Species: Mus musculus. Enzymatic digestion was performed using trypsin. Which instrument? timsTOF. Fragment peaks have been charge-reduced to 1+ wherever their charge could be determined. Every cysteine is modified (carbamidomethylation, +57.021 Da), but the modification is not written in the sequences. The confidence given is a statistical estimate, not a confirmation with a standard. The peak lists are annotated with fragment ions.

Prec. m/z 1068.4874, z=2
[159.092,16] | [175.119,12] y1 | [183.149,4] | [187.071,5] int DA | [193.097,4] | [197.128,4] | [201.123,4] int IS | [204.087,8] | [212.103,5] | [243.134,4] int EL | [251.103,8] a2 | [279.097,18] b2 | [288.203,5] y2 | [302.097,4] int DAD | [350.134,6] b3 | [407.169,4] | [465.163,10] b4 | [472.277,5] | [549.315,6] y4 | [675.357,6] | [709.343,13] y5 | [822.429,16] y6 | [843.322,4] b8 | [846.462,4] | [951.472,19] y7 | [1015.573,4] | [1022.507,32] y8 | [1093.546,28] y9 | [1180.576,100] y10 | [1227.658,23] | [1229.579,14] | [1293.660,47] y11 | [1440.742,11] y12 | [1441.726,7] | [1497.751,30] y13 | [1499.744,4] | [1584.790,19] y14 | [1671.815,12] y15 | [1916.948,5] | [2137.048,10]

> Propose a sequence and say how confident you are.
YDADSSGFISAAELCNFLR 99%

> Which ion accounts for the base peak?
Ion: y10. m/z: 1180.576. Corresponds to the last 10 residues (SAAELCNFLR), charge 1+.

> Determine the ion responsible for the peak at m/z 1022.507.
The identity of the m/z 1022.507 peak is y8: the last 8 residues (AELCNFLR), charge 1+.